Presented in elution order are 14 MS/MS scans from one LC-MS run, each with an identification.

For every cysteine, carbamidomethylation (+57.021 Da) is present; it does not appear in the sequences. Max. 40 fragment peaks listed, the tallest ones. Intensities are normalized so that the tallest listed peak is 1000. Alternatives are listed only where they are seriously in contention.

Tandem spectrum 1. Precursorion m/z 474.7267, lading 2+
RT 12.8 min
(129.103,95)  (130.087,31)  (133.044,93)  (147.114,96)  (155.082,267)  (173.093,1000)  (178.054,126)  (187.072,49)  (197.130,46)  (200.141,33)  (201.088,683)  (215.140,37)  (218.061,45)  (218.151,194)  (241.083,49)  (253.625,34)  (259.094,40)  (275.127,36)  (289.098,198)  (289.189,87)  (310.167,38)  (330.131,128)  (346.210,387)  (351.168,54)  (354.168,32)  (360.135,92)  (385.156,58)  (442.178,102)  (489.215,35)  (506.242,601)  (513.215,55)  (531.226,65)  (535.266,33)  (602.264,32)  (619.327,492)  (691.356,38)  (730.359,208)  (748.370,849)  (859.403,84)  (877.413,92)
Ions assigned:
173.093	a2+
748.370	y7+
201.088	b2+
506.242	y5+
619.327	y6+
346.210	y4+
730.359	y7-H2O+
289.098	internal-CGA
218.151	y2+
330.131	b3+
147.114	y1+
129.103	y1-H2O+
133.044	Imm-C(cam)
877.413	y8+
360.135	internal-CGAA
289.189	y3+
859.403	y8-H2O+
241.083	internal-EE-H2O
218.061	internal-CG
259.094	internal-EE
310.167	y6++
489.215	y5-NH3+
253.625	y5++
200.141	y2-H2O+
130.087	y1-NH3+
Possible identities:
* AEELCGAAK [0.99]
Chemical formula: C38H65N11O15S
Order taken from the database: none

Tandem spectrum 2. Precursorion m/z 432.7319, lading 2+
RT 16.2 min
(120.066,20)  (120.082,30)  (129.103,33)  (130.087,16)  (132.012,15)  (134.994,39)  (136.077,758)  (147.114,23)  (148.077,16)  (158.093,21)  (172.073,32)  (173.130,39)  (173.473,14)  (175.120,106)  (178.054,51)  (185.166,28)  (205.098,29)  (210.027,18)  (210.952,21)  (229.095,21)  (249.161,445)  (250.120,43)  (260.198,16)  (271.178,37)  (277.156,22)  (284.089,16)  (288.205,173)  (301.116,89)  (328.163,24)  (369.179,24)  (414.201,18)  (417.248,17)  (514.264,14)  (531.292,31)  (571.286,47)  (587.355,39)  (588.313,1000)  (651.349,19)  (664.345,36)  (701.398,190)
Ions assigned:
588.313	y5+
136.077	Imm-Y
249.161	a2+
701.398	y6+
288.205	y2+
175.120	y1+
301.116	internal-GNE
571.286	y5-NH3+
271.178	y2-NH3+
172.073	internal-GN
531.292	y4+
277.156	b2+
158.093	y1-NH3+
414.201	internal-IGNE
417.248	y3+
514.264	y4-NH3+
Possible identities:
* YIGNEIR [0.99]
Chemical formula: C38H61N11O12
Order taken from the database: none

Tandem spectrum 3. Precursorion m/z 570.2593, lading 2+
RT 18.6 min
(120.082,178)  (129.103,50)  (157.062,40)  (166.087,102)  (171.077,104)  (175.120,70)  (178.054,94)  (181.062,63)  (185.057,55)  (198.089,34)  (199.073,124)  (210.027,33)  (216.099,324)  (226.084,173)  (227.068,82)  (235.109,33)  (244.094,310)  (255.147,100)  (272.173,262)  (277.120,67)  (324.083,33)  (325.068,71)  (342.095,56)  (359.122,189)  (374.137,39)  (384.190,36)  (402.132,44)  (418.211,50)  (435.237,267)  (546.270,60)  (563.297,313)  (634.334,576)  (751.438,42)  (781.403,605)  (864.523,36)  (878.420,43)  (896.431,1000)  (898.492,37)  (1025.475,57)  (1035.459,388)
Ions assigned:
896.431	y7+
781.403	y6+
634.334	y5+
216.099	a2+
563.297	y4+
244.094	b2+
435.237	y3+
272.173	y2+
359.122	b3+
120.082	Imm-F
226.084	b2-H2O+
255.147	y2-NH3+
227.068	b2-NH3+
175.120	y1+
546.270	y4-NH3+
1025.475	y8+
342.095	b3-NH3+
418.211	y3-NH3+
878.420	y7-H2O+
Possible identities:
* NEDFAQYPR [0.99]
Chemical formula: C50H70N14O17
Order taken from the database: none

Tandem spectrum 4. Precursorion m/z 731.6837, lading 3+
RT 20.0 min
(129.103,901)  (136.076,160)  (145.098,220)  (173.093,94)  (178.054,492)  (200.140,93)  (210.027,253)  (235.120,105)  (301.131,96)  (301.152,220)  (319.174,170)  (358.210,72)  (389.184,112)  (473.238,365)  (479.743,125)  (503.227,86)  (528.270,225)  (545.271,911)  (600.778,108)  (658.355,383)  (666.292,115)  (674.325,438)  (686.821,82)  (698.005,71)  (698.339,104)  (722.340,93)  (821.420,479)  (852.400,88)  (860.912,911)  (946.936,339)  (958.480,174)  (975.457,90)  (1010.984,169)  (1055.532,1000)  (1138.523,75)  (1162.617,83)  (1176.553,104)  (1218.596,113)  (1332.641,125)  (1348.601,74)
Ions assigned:
1055.532	y9+
545.271	y5+
860.912	y14++
821.420	y7+
674.325	y17+++
658.355	y6+
473.238	b5+
946.936	y16++
528.270	y9++
145.098	a2+
301.152	internal-KGD
958.480	y8+
319.174	y3+
1010.984	y17++
136.076	Imm-Y
1332.641	y11+
479.743	y8++
666.292	internal-PYQNY
1218.596	y10+
389.184	internal-PYQ
235.120	internal-PH
698.339	y18+++ isotope
301.131	internal-HY
173.093	b2+
722.340	y12-NH3++
200.140	internal-AK
975.457	b9+
852.400	y14-NH3++
503.227	internal-PYQN
686.821	b12++
1138.523	b10+
358.210	b4+
698.005	y18+++
Possible identities:
* TAKGDPYQNYPHYIPEGSR [0.99]
Chemical formula: C98H141N27O31
Order taken from the database: P6-Q8, P15-E16, G17-R19

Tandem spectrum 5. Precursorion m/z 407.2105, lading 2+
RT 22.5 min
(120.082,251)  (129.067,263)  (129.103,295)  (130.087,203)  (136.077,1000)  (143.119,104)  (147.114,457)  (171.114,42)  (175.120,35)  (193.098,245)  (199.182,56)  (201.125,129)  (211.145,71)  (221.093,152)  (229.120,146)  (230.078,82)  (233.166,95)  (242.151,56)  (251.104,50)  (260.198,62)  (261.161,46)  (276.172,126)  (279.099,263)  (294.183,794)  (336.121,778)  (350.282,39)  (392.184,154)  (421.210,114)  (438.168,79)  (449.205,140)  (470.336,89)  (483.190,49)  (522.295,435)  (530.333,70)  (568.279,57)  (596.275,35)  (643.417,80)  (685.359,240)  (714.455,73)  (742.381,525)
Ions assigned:
136.077	Imm-Y
294.183	y2+
336.121	internal-GYD
742.381	y6+
147.114	y1+
522.295	y4+
129.103	y1-H2O+
279.099	internal-YD
129.067	b2+
120.082	Imm-F
193.098	internal-GY-CO
685.359	y5+
130.087	y1-NH3+
392.184	internal-YDL
221.093	internal-GY
229.120	internal-DL
449.205	internal-GYDL
201.125	internal-DL-CO
276.172	y2-H2O+
233.166	internal-LF-CO
251.104	internal-YD-CO
261.161	internal-LF
Possible identities:
* AGYDLFK [0.98]
Chemical formula: C39H56N8O11
Order taken from the database: D4-L5

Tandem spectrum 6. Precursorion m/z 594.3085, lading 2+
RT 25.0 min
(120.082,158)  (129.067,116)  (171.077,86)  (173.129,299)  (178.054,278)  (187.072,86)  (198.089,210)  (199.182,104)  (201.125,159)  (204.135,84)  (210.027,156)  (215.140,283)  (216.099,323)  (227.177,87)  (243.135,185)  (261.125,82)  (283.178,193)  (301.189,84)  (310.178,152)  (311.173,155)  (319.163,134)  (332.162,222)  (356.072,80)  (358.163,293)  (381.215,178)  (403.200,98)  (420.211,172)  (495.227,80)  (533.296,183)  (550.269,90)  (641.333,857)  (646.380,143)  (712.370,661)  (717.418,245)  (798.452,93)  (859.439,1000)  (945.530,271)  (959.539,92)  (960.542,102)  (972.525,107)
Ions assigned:
859.439	y7+
641.333	y5+
712.370	y6+
216.099	b3+
173.129	internal-SL-CO
332.162	internal-APY
198.089	b3-H2O+
381.215	y3+
201.125	internal-SL
120.082	Imm-F
311.173	b4-H2O+
310.178	y2+
129.067	b2+
972.525	y8+
403.200	internal-APYA
261.125	internal-PY
495.227	internal-PYAY
Possible identities:
* GASLFAPYAYK [0.99]
Chemical formula: C58H82N12O15
Order taken from the database: G1-A2, P7-Y8, Y10-K11

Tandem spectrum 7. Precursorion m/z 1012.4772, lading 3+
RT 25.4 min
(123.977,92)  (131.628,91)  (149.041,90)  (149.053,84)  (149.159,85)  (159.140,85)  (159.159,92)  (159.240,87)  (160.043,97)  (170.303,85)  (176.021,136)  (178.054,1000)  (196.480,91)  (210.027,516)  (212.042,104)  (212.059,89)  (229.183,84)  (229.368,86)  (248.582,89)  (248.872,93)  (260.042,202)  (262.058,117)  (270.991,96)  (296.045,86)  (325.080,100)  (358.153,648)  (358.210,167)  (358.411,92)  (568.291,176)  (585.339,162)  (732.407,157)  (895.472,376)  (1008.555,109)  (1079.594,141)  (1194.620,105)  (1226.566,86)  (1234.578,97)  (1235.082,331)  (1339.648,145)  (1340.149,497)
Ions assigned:
358.153	b3+
895.472	y9+
568.291	b5+
358.210	y4+
585.339	y7+
732.407	y8+
1339.648	y25++
1079.594	y11+
1008.555	y10+
1194.620	y12+
1234.578	y23++
Possible identities:
* YGHPLPDETKEVCNNSDAIYFGAVGGPK [0.90]
Chemical formula: C134H199N35O44S
Order taken from the database: Y1-H3, P4-L5, P6-S16, G22-V24, G25-K28

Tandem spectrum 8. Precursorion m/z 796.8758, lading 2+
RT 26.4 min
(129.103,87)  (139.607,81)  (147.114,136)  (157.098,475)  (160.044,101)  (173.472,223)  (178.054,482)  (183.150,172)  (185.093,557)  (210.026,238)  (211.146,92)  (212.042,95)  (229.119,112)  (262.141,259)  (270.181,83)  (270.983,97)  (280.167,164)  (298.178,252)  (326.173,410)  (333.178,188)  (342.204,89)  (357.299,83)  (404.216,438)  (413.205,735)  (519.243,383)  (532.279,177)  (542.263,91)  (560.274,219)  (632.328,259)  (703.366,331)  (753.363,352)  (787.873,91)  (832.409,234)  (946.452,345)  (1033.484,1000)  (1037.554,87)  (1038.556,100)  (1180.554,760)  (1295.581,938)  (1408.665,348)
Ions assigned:
1033.484	y10+
1295.581	y12+
1180.554	y11+
413.205	b4+
185.093	b2+
157.098	a2+
404.216	y4+
326.173	internal-PLD
519.243	y5+
753.363	y14++
1408.665	y13+
946.452	y9+
703.366	y7+
262.141	y2+
632.328	y6+
298.178	b3+
832.409	y8+
560.274	b5+
333.178	y3+
532.279	a5+
183.150	internal-PL-CO
280.167	b3-H2O+
147.114	y1+
229.119	internal-LD
211.146	internal-PL
542.263	b5-H2O+
787.873	precursor-H2O++
129.103	y1-H2O+
270.181	a3+
Possible identities:
* SPLDFSNEALDAADK [0.99]
Chemical formula: C68H105N17O27
Order taken from the database: none

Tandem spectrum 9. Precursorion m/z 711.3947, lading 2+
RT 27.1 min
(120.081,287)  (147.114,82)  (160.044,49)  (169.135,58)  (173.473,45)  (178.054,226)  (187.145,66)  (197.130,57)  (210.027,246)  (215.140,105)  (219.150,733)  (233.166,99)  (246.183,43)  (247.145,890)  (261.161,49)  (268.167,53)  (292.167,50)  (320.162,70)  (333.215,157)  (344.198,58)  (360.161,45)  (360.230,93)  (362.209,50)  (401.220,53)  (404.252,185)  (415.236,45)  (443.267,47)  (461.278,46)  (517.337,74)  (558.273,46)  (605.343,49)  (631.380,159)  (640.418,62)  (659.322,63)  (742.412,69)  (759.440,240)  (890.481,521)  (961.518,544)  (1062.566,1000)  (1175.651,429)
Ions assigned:
1062.566	y10+
247.145	b2+
219.150	a2+
961.518	y9+
890.481	y8+
1175.651	y11+
120.081	Imm-F
759.440	y7+
404.252	y4+
631.380	y6+
333.215	y3+
215.140	internal-IT
233.166	internal-FI-CO
360.230	b3+
147.114	y1+
517.337	y5+
742.412	y7-NH3+
187.145	internal-IT-CO
344.198	internal-FIT-H2O
197.130	internal-IT-H2O
362.209	internal-FIT
261.161	internal-FI
443.267	b4-H2O+
461.278	b4+
246.183	y2+
Possible identities:
* VFITAMQNIASVK [0.99]
Chemical formula: C64H108N16O18S
Order taken from the database: V1-F2

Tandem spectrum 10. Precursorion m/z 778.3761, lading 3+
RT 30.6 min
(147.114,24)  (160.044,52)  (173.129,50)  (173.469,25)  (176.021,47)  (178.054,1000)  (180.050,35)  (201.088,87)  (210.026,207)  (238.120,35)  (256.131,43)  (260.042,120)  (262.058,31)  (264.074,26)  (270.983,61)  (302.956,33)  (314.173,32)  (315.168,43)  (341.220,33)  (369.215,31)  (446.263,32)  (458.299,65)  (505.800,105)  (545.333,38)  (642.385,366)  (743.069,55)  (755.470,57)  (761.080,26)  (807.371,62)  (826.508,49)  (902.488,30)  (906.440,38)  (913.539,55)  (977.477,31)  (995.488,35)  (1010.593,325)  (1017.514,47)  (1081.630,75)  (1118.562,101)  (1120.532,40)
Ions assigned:
1118.562	y10+
173.129	a2+
1017.514	y9+
315.168	b3+
545.333	y5+
446.263	y4+
902.488	y8+
147.114	y1+
Possible identities:
* SINVSGGWAEDVTDDELVEGIK [0.90]
Chemical formula: C100H157N25O39
Order taken from the database: S1-N3, V4-V12, D15-L17, E19-I21

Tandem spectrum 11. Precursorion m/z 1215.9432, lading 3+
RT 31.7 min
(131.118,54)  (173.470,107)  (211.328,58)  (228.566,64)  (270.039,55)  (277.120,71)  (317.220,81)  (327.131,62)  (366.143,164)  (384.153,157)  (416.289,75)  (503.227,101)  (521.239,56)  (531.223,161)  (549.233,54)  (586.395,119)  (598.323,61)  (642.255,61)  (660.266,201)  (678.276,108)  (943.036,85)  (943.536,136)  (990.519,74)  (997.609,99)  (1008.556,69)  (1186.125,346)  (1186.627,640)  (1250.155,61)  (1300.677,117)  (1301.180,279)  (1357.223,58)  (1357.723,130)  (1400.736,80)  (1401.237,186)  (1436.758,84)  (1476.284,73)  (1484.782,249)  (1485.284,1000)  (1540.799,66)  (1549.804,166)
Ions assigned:
1186.627	y22++ isotope
1186.125	y22++
1301.180	y24++ isotope
1484.782	y28++
660.266	b7-H2O+
1401.237	y26++ isotope
531.223	b6-H2O+
384.153	b5-H2O+
943.536	y18++ isotope
1357.723	y25++ isotope
586.395	y6+
1300.677	y24++
678.276	b7+
997.609	y10+
943.036	y18++
317.220	y3+
1400.736	y26++
416.289	y4+
1008.556	y19++
1540.799	y29-NH3++
327.131	b4-H2O+
598.323	internal-PASLTQ
1250.155	y23++
1357.223	y25++
521.239	a6+
549.233	b6+
Possible identities:
* EGGTGFEPASLTQPEEMPFRLESGTPNTVGIVGLK [0.90]
Chemical formula: C160H253N41O54S
Order taken from the database: E1-F6, P8-A9, P14-E16, P18-T25, P26-V29, G30-I31, G33-K35

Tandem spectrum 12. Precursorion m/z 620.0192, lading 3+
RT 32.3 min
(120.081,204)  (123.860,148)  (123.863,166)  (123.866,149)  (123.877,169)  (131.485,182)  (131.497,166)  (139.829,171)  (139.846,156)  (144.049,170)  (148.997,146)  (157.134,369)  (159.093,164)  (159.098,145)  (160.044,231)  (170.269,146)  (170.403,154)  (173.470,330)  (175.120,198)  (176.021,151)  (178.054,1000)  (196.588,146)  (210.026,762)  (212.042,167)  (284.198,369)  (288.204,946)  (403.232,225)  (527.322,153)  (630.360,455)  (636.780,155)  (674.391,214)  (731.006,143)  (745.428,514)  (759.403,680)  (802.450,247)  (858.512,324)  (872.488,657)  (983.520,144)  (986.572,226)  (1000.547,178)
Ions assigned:
288.204	y2+
759.403	y6+
872.488	y7+
745.428	b7+
630.360	y5+
284.198	internal-LGI
157.134	a2+
858.512	b8+
986.572	b9+
403.232	y3+
120.081	Imm-F
175.120	y1+
1000.547	y8+
983.520	y8-NH3+
Possible identities:
* AIFKDLGIQLENIDIR [0.99]
Chemical formula: C84H140N22O25
Order taken from the database: A1-G7, N12-I13

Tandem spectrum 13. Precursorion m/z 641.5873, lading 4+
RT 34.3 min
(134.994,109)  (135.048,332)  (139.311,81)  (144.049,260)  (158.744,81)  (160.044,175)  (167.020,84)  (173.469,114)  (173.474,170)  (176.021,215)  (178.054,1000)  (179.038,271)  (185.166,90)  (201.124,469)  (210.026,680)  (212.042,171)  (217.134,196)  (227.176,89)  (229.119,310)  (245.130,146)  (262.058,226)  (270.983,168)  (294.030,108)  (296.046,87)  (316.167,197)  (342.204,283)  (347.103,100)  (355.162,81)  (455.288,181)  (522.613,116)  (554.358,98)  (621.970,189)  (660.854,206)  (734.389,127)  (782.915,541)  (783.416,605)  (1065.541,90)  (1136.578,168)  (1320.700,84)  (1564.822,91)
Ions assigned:
783.416	y13++ isotope
782.915	y13++
201.124	a2+
229.119	b2+
342.204	b3+
660.854	y11++
316.167	internal-PFA
455.288	b4+
1136.578	y9+
734.389	y12++
347.103	internal-ADC
554.358	b5+
1564.822	y13+
1065.541	y8+
1320.700	y11+
Possible identities:
* DILLVADCVPFALADFHKDYLK [0.90]
Chemical formula: C120H183N27O33S
Order taken from the database: D1-I2, A6-V9, A12-L13, D15-K22

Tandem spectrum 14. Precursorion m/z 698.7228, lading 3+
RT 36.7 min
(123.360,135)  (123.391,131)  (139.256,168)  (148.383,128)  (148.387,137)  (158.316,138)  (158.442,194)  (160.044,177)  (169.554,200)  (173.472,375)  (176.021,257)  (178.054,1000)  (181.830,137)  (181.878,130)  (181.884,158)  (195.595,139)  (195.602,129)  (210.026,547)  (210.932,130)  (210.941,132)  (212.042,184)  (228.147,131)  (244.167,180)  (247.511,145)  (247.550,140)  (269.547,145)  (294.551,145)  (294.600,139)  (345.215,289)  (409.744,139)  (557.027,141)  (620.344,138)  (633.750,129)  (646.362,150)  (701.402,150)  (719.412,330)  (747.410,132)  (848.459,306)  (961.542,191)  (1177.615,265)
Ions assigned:
719.412	b7+
848.459	y8+
345.215	y3+
1177.615	y11+
961.542	y9+
244.167	y2+
646.362	y6+
701.402	b7-H2O+
620.344	b6+
747.410	y7+
Possible identities:
* QSPPPLVVVSEITTGIMTPK [0.90]
Chemical formula: C94H160N22O29S
Order taken from the database: Q1-L6, S10-E11, G15-M17, P19-K20

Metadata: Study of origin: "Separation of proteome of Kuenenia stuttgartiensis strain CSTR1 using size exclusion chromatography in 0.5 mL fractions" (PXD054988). Species sampled: Candidatus Kuenenia stuttgartensis. Sample conditions: run type: fraction series; strain: CSTR1; material: cell extract; extract: size exclusion fraction F17 (0.5 mL); fraction: F17. The sample was digested using trypsin. The spectra come from Orbitrap Fusion, and fragmentation was by HCD.